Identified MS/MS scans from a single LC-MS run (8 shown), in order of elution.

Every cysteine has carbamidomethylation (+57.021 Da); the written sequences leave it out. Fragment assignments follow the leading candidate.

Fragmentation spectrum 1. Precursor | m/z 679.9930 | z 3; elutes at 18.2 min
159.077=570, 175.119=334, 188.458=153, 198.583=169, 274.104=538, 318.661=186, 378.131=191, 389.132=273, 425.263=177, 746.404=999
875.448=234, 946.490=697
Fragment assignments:
175.119	y1
425.263	y3
746.404	y6
875.448	y7
946.490	y8
159.077	b2
274.104	b3
389.132	b4
378.131	int. DDF
Likeliest peptide: TGDDFALDEKAEPSHHLR [0.90]

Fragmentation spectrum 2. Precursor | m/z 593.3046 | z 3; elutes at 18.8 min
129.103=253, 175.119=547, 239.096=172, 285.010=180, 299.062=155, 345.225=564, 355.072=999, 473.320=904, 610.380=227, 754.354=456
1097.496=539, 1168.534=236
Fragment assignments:
175.119	y1
345.225	y3
473.320	y4
610.380	y5
754.354	b6
1097.496	b9
1168.534	b10
Likeliest peptide: RAFYSELDDAHKVAR [0.90]

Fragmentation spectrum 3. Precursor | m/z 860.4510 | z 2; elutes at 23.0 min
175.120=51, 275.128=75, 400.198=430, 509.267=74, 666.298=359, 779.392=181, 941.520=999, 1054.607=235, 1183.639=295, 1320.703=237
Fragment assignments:
175.120	y1
941.520	y9
1054.607	y10
1183.639	y11
1320.703	y12
400.198	b3
666.298	b5
779.392	b6
275.128	int. HH
Likeliest peptide: VYHHEIPGGQLSNLR [0.90]

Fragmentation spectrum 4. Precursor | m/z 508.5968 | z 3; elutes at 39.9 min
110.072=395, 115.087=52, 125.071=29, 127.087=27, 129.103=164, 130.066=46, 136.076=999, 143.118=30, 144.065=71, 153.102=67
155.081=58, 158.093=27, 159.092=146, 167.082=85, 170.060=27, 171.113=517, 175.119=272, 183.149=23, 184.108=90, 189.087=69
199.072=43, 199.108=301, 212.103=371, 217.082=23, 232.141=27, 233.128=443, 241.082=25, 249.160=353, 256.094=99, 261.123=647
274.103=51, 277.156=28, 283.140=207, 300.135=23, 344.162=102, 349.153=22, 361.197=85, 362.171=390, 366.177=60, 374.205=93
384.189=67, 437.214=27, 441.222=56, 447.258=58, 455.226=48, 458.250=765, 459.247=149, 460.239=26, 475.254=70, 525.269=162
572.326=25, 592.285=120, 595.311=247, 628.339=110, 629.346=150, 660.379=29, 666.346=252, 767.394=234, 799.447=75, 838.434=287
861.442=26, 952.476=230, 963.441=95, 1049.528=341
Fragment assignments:
175.119	y1
361.197	y2
458.250	y3
595.311	y4
666.346	y5
767.394	y6
838.434	y7
952.476	y8
1049.528	y9
525.269	y9(2+)
199.108	b2
362.171	b3
475.254	b4
158.093	y1-NH3
441.222	y3-NH3
344.162	b3-H2O
171.113	a2
447.258	a4
184.108	int. PN-CO
212.103	int. PN
233.128	int. PY-CO
249.160	int. YI-CO
261.123	int. PY
277.156	int. YI
283.140	int. PNA
374.205	int. PYI
384.189	int. PNAT
455.226	int. PNATA
592.285	int. PNATAH
110.072	H immonium
136.076	Y immonium
159.092	W immonium
Likeliest peptide: TPYIPNATAHPWR [0.99]

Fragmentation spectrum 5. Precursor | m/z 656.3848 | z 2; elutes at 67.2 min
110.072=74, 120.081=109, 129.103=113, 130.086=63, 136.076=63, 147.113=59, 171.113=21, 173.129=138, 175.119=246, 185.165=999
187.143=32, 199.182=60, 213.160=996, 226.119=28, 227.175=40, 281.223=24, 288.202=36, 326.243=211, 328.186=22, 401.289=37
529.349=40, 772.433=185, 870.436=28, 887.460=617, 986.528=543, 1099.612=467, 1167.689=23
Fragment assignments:
175.119	y1
288.202	y2
401.289	y3
529.349	y4
772.433	y6
887.460	y7
986.528	y8
1099.612	y9
213.160	b2
326.243	b3
870.436	y7-NH3
185.165	a2
199.182	int. LL-CO
227.175	int. LL
328.186	int. LVD
Likeliest peptide: VLLVDDQQLIR [0.99]

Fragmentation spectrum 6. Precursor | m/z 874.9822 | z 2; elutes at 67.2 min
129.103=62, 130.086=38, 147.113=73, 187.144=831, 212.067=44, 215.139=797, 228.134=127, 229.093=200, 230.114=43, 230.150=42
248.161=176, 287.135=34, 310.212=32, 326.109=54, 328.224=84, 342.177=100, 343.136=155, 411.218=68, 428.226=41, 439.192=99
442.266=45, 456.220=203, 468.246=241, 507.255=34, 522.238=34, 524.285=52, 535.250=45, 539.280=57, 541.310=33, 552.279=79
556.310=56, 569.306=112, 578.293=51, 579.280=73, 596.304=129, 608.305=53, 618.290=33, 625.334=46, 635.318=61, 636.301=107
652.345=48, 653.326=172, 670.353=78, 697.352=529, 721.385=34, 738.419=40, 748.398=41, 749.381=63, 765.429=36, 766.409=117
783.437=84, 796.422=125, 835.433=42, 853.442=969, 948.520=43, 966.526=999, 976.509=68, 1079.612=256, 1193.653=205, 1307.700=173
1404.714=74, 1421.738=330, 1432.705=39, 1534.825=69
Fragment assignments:
147.113	y1
248.161	y2
468.246	y4
596.304	y5
697.352	y6
796.422	y7
853.442	y8
966.526	y9
1079.612	y10
1193.653	y11
1307.700	y12
1421.738	y13
1534.825	y14
215.139	b2
328.224	b3
442.266	b4
556.310	b5
670.353	b6
783.437	b7
129.103	y1-H2O
130.086	y1-NH3
230.150	y2-H2O
578.293	y5-H2O
579.280	y5-NH3
835.433	y8-H2O
948.520	y9-H2O
1404.714	y13-NH3
310.212	b3-H2O
539.280	b5-NH3
652.345	b6-H2O
653.326	b6-NH3
765.429	b7-H2O
766.409	b7-NH3
187.144	a2
228.134	int. IN
229.093	int. NN
230.114	int. TQ
287.135	int. TQG
342.177	int. INN
343.136	int. NNN
456.220	int. INNN
Likeliest peptide: TLINNNIIGVTQGYTK [0.99]

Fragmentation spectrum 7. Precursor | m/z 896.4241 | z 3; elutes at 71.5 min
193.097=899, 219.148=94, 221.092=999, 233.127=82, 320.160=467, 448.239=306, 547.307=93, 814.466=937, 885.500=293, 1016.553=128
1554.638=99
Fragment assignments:
448.239	y4
547.307	y5
814.466	y8
885.500	y9
1016.553	y10
221.092	b2
320.160	b3
193.097	a2
Likeliest peptide: GYVFNSDEVDREPYMAPGLVTAEK [0.90]

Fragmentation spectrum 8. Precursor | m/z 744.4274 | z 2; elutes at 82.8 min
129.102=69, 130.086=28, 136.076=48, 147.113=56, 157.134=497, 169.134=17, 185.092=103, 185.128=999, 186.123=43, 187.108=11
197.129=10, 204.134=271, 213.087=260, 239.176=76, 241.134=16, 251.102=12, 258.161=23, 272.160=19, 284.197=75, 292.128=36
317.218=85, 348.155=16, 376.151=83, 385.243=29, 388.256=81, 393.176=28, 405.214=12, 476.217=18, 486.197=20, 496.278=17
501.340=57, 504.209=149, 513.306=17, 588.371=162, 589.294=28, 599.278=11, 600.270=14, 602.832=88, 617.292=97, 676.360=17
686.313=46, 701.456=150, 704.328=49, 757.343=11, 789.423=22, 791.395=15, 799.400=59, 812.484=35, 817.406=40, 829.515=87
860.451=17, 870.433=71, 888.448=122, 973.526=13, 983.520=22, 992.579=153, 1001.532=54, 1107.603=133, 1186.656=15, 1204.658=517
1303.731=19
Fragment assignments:
147.113	y1
204.134	y2
317.218	y3
388.256	y4
501.340	y5
588.371	y6
701.456	y7
829.515	y8
992.579	y9
1107.603	y10
1204.658	y11
602.832	y11(2+)
1303.731	y12
185.128	b2
284.197	b3
496.278	b5
129.102	y1-H2O
130.086	y1-NH3
186.123	y2-H2O
187.108	y2-NH3
812.484	y8-NH3
1186.656	y11-H2O
157.134	a2
169.134	int. VP-CO
185.092	int. PD-CO
197.129	int. VP
213.087	int. PD
272.160	int. SLA
292.128	int. YQ
376.151	int. PDY
385.243	int. LSLA
405.214	int. YQL
504.209	int. PDYQ
617.292	int. PDYQL
704.328	int. PDYQLS
136.076	Y immonium
Likeliest peptide: ALVPDYQLSLAIGK [0.99]

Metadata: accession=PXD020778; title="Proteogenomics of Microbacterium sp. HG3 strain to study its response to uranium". Sample from Microbacterium sp. Conditions of this sample: strain: HG3. Enzyme used for proteolysis: trypsin. The spectra were recorded on Q Exactive HF.